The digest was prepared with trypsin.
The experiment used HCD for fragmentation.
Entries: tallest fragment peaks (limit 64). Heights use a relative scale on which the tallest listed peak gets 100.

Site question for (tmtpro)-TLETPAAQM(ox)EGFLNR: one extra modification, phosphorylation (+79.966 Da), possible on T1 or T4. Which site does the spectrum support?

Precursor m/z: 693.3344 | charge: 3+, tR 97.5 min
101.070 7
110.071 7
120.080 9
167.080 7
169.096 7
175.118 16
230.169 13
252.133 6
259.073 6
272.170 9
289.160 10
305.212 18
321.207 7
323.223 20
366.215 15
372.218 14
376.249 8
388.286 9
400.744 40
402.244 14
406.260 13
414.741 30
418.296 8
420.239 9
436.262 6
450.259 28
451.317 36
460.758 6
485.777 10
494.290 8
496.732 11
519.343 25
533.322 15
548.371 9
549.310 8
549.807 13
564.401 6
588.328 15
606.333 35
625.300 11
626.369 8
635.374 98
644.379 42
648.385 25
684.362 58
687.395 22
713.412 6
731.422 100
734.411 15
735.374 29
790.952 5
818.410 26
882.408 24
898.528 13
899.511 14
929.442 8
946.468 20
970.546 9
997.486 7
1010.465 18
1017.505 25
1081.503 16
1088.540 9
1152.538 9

When tested against b1 at 406.260, b2 at 519.343 and b3 at 648.385, the placement at T4 holds and the placement at T1 does not. Site assignment: T4 ((tmtpro)-TLET(ph)PAAQM(ox)EGFLNR).

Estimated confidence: 99%
Labelled peaks: {"b4-H3PO4": 731.422, "y5": 606.333, "y6": 735.374, "y7-CH4SO": 818.410, "y9-CH4SO": 1017.505, "b2": 519.343, "b3": 648.385, "y7": 882.408, "y8-CH4SO": 946.468, "whole tag": 305.212, "y8": 1010.465, "y1": 175.118, "y9": 1081.503, "y3": 402.244, "b6-H3PO4": 899.511, "b1": 406.260, "y11++": 625.300, "y8-H2O++": 496.732, "y2": 289.160, "b7-H3PO4": 970.546, "y10": 1152.538, "imm. F": 120.080, "y10-CH4SO": 1088.540, "y4": 549.310, "imm. Q": 101.070, "b6": 997.486}